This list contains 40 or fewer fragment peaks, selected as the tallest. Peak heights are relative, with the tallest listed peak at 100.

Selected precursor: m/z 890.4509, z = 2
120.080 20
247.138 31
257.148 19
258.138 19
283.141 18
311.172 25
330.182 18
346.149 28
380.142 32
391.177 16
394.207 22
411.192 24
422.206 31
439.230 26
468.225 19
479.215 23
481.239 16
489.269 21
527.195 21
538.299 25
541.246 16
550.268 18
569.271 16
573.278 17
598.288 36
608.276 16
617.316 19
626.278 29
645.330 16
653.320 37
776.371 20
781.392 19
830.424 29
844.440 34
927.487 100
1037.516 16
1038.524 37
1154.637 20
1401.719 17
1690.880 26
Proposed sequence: VFTDYVQPNVQVDQK
ID confidence: 0.90
Close rivals: none
Modified residues: none
Precursor error: +1.9 ppm
Intensity explained: 52%
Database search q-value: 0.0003
Measured neutral mass: 1778.887 Da
Stretches of unproven order: V1-Y5, V6-Q7, N9-V10, V12-K15
What each peak is: 489.269 (y4), 617.316 (y5), 830.424 (y7), 927.487 (y8), 1154.637 (y10), 626.278 (b5), 1038.524 (y9-NH3), 330.182 (b3-H2O), 608.276 (b5-H2O), 598.288 (a5), 311.172 (PNV internal), 380.142 (TDY internal), 439.230 (VQPN internal), 479.215 (TDYV internal), 538.299 (PNVQV internal), 653.320 (PNVQVD internal), 120.080 (imm. F)

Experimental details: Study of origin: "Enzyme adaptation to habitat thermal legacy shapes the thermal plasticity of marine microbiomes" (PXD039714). Sample details: organism: marine sediment microbial community; material: marine sediment proteome. Peptides were produced with trypsin as the protease. Measured on TripleTOF 5600.